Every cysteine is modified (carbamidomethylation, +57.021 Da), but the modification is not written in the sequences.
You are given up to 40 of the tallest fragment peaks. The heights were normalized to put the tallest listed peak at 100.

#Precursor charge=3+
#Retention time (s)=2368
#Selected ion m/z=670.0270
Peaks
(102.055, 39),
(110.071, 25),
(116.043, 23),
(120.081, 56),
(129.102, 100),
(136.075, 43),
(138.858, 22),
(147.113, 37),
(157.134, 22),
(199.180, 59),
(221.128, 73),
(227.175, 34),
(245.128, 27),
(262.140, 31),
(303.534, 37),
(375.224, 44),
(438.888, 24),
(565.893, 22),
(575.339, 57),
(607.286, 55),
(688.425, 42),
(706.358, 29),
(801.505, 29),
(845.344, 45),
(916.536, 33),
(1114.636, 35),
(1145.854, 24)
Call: TFKPFVNEEDLISIIDK
Confidence: 0.90
Modifications: none
Chemical formula: C93H146N20O29
Calculated monoisotopic mass: 2007.0565 Da
Precursor error: +1.3 ppm
Explained intensity: 51%
Bond coverage: 7 of 16
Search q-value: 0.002
From protein: ABC transporter domain-containing protein (H312_00257, A0A059F5G9)
Location: 31-47
Protein's organism: Anncaliia algerae
Measured neutral mass: 2007.059 Da
Order taken from the database: T1-E9, S13-I14
Peak identities: 147.113 -> y1, 262.140 -> y2, 375.224 -> y3, 575.339 -> y5, 688.425 -> y6, 801.505 -> y7, 916.536 -> y8, 129.102 -> y1-H2O, 221.128 -> a2, 102.055 -> imm. E, 120.081 -> imm. F

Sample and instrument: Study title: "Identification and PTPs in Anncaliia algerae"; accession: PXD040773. Sample: Anncaliia algerae. The peptides result from digestion with trypsin. Spectra were recorded on Q Exactive HF using HCD fragmentation.